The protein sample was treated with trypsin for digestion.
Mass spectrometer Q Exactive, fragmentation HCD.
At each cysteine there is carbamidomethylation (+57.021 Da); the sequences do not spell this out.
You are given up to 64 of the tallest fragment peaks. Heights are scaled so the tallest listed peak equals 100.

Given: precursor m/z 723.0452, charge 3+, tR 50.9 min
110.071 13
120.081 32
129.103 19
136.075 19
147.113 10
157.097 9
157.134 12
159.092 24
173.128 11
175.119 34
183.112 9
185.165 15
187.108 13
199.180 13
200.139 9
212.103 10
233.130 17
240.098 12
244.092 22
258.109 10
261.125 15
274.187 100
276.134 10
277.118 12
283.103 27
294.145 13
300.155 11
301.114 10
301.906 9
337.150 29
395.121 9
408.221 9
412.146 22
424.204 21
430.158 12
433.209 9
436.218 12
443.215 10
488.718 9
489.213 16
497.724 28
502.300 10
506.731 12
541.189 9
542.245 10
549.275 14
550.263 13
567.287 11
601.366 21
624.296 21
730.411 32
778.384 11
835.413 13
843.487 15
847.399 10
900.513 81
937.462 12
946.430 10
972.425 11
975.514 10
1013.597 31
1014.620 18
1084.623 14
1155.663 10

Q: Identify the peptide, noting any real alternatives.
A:
1) QPQVNPNSM(ox)AALGIEVIDVR, probability 99%

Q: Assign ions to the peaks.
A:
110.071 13 ?
120.081 32 ?
129.103 19 ?
136.075 19 ?
147.113 10 ?
157.097 9 ?
157.134 12 ?
159.092 24 ?
173.128 11 ?
175.119 34 y1
183.112 9 ?
185.165 15 ?
187.108 13 ?
199.180 13 ?
200.139 9 ?
212.103 10 int NP
233.130 17 ?
240.098 12 ?
244.092 22 ?
258.109 10 ?
261.125 15 ?
274.187 100 y2
276.134 10 ?
277.118 12 ?
283.103 27 ?
294.145 13 ?
300.155 11 int GIE
301.114 10 ?
301.906 9 ?
337.150 29 b3-NH3
395.121 9 ?
408.221 9 ?
412.146 22 ?
424.204 21 ?
430.158 12 ?
433.209 9 ?
436.218 12 b4-NH3
443.215 10 ?
488.718 9 ?
489.213 16 ?
497.724 28 ?
502.300 10 y4
506.731 12 ?
541.189 9 ?
542.245 10 ?
549.275 14 b5-H2O
550.263 13 b5-NH3
567.287 11 b5
601.366 21 y5
624.296 21 ?
730.411 32 y6
778.384 11 b7
835.413 13 ?
843.487 15 y7
847.399 10 b8-H2O
900.513 81 y8
937.462 12 ?
946.430 10 ?
972.425 11 ?
975.514 10 ?
1013.597 31 y9
1014.620 18 ?
1084.623 14 y10
1155.663 10 y11

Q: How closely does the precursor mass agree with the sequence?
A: +1.6 ppm, based on a calculated m/z of 723.0440.

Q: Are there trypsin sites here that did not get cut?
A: No, none.

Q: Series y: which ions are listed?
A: y1, y2, y4, y5, y6, y7, y8, y9, y10 and y11.

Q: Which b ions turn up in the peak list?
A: b5 and b7.